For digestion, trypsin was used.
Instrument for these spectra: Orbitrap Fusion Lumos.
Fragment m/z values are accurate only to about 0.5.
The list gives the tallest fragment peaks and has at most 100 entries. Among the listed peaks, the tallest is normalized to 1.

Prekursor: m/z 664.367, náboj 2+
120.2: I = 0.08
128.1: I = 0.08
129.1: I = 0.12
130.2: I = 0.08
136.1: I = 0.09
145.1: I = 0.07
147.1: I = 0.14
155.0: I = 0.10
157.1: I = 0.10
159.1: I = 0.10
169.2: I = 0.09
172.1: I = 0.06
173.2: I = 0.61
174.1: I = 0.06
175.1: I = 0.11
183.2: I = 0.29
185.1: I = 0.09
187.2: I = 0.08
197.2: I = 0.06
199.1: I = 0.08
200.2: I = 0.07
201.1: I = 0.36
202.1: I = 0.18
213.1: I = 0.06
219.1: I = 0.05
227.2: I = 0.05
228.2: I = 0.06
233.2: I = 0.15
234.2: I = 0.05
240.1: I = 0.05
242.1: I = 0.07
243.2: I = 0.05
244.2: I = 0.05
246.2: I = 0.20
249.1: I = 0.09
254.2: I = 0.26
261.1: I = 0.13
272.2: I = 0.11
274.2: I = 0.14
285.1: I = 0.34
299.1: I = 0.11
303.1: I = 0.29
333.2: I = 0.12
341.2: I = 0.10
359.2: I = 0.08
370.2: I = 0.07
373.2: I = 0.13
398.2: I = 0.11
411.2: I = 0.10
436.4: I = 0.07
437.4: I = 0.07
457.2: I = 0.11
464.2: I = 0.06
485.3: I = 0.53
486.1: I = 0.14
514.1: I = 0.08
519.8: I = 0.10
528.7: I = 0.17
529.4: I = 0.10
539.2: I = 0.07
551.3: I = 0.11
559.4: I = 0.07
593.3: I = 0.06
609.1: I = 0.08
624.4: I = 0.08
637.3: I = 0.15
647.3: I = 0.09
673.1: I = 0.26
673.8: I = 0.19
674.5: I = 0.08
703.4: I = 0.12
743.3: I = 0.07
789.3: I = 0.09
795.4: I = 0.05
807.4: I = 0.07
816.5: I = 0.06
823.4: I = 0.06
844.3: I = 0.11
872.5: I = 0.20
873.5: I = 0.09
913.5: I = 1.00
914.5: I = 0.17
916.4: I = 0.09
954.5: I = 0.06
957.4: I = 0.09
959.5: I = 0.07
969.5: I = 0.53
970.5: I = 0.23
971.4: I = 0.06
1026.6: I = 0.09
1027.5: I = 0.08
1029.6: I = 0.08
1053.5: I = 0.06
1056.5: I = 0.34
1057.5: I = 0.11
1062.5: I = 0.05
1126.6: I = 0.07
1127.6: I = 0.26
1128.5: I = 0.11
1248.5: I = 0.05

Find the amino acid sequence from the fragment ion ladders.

The precursor ion at m/z 664.367 carries charge 2+, so its neutral mass is 1326.719 Da.

Beginning at water plus a proton (19.018), read the y ions from the C-terminus:
y1 147.1: +128.1 = K/Q
y2 333.2: +186.1 = W
y4 559.4: +226.2 = perhaps E + P, or L/I + L/I (order unknown)
y5 674.5: +115.1 = D
y7 872.5: +198.0 = perhaps P + T, or V + V (order unknown)
y8 969.5: +97.0 = P
y9 1056.5: +87.0 = S
y10 1127.6: +71.1 = A
The whole peptide (MH+) lies 200.1 above the last y ion, matching perhaps A + E, or L/I + S, or T + V (order unknown)

With a proton (1.007) as the starting point, the b ladder from the N-terminus reads:
b2 201.1: +200.1 = perhaps A + E, or L/I + S, or T + V (order unknown)
b3 272.2: +71.1 = A
b4 359.2: +87.0 = S

Result: <gap 200.1>ASP<gap 198.0>D<gap 226.2>W(K/Q), incomplete where a mass is shown.

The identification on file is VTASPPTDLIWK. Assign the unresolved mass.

200.1 Da is VT, whose residues add up to 200.116.
198.0 Da is PT, whose residues add up to 198.100.
226.2 Da is LI, whose residues add up to 226.168.
Whole peptide: calculated 1326.718 Da, measured 1326.719.

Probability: 99%
Peak annotations: y1-18 = 129.1, y1 = 147.1, imm W = 159.1, a2 = 173.2, b2-18 = 183.2, b2 = 201.1, a3 = 244.2, b3-18 = 254.2, b3 = 272.2, y2 = 333.2, b4-18 = 341.2, b4 = 359.2, y8^2 = 485.3, y9^2 = 528.7, y4 = 559.4, y5 = 674.5, y7 = 872.5, y7 M+1 = 873.5, y8 = 969.5, y8 M+1 = 970.5, y9 = 1056.5, y9 M+1 = 1057.5, y10 = 1127.6, y10 M+1 = 1128.5